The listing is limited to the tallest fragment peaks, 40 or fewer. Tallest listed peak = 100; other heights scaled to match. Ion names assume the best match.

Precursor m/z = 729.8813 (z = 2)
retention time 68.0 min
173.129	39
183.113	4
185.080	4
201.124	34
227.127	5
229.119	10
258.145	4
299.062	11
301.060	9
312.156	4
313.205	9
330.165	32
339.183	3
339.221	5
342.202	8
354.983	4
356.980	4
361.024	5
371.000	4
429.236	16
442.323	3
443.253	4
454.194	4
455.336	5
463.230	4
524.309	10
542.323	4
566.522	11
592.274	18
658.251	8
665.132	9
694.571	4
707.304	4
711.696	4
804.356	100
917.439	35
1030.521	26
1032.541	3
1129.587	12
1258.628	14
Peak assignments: {"y(4)": 463.230, "y(5) +E": 592.274, "y(6) +D": 707.304, "y(7) +P": 804.356, "y(8) +L": 917.439, "y(9) +L": 1030.521, "y(10) +V": 1129.587, "y(11) +E": 1258.628, "b(2) +TV": 201.124, "b(3) +E": 330.165, "b(4) +V": 429.236, "b(5) +L": 542.323, "y(2)-NH3": 258.145, "b(2)-H2O": 183.113, "b(3)-H2O": 312.156, "b(5)-H2O": 524.309, "a(2)": 173.129, "internal-VE": 229.119, "internal-EVL": 342.202, "internal-PDEGMQ": 658.251}
Ranking:
#1 TVEVLLPDEGMQK (confidence 99%)
Modified residues: none; Monoisotopic mass: 1457.7436 Da; Cleavages seen: 8 of 12; Source protein: SEC14-like protein 3 (SEC14L3, Q9UDX4); Residues whose order the peaks leave open: T1-V2, G10-K13

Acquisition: The sample is from Homo sapiens. Ion dissociation was performed by HCD.